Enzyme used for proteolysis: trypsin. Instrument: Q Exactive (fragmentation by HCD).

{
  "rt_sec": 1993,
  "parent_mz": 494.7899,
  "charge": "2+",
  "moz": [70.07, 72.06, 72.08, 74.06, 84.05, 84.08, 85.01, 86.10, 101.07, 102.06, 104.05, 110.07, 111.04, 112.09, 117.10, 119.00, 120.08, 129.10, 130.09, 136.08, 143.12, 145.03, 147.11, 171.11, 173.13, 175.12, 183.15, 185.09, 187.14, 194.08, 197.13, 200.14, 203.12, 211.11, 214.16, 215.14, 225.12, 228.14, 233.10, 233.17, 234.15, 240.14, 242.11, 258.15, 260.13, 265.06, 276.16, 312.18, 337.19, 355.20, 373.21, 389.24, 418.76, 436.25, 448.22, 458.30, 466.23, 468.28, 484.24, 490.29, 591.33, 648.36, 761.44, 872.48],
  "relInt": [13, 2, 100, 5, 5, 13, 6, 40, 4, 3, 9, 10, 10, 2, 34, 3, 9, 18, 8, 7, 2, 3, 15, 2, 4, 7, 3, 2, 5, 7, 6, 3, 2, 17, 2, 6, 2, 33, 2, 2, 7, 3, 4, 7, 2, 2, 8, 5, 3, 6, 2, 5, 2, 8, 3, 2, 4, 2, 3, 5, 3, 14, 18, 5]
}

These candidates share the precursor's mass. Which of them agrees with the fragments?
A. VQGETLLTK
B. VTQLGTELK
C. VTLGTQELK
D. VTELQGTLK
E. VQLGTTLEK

VQLGTTLEK, listed as E. Count of matched b and y ions: 3 for A, 3 for B, 2 for C, 1 for D and 8 for E.

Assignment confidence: 99%
Peaks accounted for:
imm(V)	72.08
imm(T)	74.06
imm(E-18)	84.05
imm(K-17)	84.08
imm(L/I)	86.10
imm(Q)	101.07
imm(E)	102.06
y1-18	129.10
y1-17	130.09
int LG-28	143.12
y1	147.11
int LG	171.11
int TL-28	187.14
int TL-18	197.13
a2	200.14
b2-17	211.11
int TL	215.14
b2	228.14
int GTT-18	242.11
y2-18	258.15
int GTT	260.13
y2	276.16
int LGTT	373.21
y3	389.24
y8-18^2	436.25
y4	490.29
y5	591.33
y6	648.36
y7	761.44
y8-17	872.48